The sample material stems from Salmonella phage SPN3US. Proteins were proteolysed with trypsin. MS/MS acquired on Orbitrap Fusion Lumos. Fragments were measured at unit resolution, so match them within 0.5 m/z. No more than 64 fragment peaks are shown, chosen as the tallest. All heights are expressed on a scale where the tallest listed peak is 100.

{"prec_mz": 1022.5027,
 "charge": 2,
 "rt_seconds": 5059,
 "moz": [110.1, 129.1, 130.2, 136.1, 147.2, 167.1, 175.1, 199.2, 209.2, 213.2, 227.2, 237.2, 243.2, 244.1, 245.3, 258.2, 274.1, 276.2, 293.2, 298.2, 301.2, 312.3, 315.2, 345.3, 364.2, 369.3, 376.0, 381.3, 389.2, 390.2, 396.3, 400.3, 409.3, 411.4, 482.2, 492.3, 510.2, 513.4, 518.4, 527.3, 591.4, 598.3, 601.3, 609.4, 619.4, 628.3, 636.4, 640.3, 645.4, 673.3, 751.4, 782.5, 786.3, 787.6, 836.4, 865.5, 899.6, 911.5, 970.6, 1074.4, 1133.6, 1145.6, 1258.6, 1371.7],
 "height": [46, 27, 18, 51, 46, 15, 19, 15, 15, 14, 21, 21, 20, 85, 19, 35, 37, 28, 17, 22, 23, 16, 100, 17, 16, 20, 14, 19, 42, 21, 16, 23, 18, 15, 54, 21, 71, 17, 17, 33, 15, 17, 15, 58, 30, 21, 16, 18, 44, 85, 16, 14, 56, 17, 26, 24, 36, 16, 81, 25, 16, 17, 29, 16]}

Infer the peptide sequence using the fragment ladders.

Charge 2+ and m/z 1022.5027 put the neutral mass of the precursor at 2042.991 Da.

Stepping through the y ions from the C-terminus, beginning from water plus a proton (19.018):
y1 147.2: +128.2 = K/Q
y2 276.2: +129.0 = E
y3 389.2: +113.0 = L/I
y4 518.4: +129.2 = E
y5 619.4: +101.0 = T
y6 782.5: +163.1 = Y
y7 911.5: +129.0 = E
y8 1074.4: +162.9 = Y
y9 1145.6: +71.2 = A
y10 1258.6: +113.0 = L/I
y11 1371.7: +113.1 = L/I
Last y -> MH+ (whole peptide): 672.3 = a gap, left open

Take a proton (1.007) as the start and read the b series from the N-terminus:
b? 274.1: +273.1 = a gap (could be C(+57.02) + L/I, or S + W, in either order)
b? 510.2: +236.1 = a gap (could be H + V, in either order)
b? 673.3: +163.1 = Y
b? 786.3: +113.0 = L/I
b? 899.6: +113.3 = L/I
b? 970.6: +71.0 = A
b? 1133.6: +163.0 = Y

These singly charged ions give only part of the sequence: [gap 273.1][gap 236.1]YLLAYEYTELE(K/Q). Leu and Ile weigh the same, so both are written L.

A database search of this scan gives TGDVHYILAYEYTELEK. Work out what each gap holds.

The gap of 273.1 is TGD, calculated 273.096.
The gap of 236.1 is VH, calculated 236.127.
The whole peptide comes to 2042.984 Da, against 2042.991 measured.

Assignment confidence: 0.99
Interpreted peaks: 147.2 (y_1), 276.2 (y_2), 389.2 (y_3), 518.4 (y_4), 619.4 (y_5), 782.5 (y_6), 911.5 (y_7), 1074.4 (y_8), 1145.6 (y_9), 1258.6 (y_10), 1371.7 (y_11), 836.4 (y_13^2), 274.1 (b_3), 510.2 (b_5), 673.3 (b_6), 786.3 (b_7), 899.6 (b_8), 970.6 (b_9), 1133.6 (b_10), 129.1 (y_1-18), 258.2 (y_2-18), 601.3 (y_5-18), 492.3 (b_5-18), 482.2 (a_5), 110.1 (imm(H)), 136.1 (imm(Y))